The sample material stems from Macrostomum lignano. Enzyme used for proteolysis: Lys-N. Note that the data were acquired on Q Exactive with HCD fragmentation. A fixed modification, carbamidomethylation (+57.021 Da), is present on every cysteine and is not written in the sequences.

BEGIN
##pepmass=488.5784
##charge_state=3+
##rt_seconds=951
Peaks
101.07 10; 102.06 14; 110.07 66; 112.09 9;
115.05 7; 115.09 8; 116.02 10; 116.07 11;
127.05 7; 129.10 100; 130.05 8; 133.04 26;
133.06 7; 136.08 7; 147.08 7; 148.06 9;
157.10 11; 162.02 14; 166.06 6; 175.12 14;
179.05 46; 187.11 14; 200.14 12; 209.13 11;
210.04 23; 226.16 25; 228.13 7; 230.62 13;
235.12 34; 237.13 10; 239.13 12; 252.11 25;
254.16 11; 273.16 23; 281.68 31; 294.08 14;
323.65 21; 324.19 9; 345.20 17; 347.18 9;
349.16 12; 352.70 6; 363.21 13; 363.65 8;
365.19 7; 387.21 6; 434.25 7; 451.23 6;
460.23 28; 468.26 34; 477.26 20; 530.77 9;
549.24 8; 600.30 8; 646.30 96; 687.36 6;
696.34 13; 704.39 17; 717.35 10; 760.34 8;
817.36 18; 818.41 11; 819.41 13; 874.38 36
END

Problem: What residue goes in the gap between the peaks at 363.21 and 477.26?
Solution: Here the gap is 114.05, a match for asparagine (N) with its residue mass of 114.04.

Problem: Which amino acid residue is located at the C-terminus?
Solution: Cysteine [C].

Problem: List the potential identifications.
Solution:
1. KPHNIGGNPRVDC	0.99

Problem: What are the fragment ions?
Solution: y1 179.05, y2 294.08, y4 549.24, y5 646.30, y5^2 323.65, y6 760.34, y7 817.36, y8 874.38, b2 226.16, b3 363.21, b4 477.26, b4^2 239.13, b6^2 324.19, b7 704.39, b7^2 352.70, b2-NH3 209.13, b3-H2O 345.20, b4-NH3 460.23, b4-NH3^2 230.62, b7-NH3 687.36, internal GG 115.05, internal NI-CO 200.14, internal NI 228.13, internal PH 235.12, internal HN 252.11, internal PR 254.16, internal PHN 349.16, internal HNI 365.19, internal PRVD 468.26, Imm-H 110.07, Imm-R-NH3 112.09, Imm-C(cam) 133.04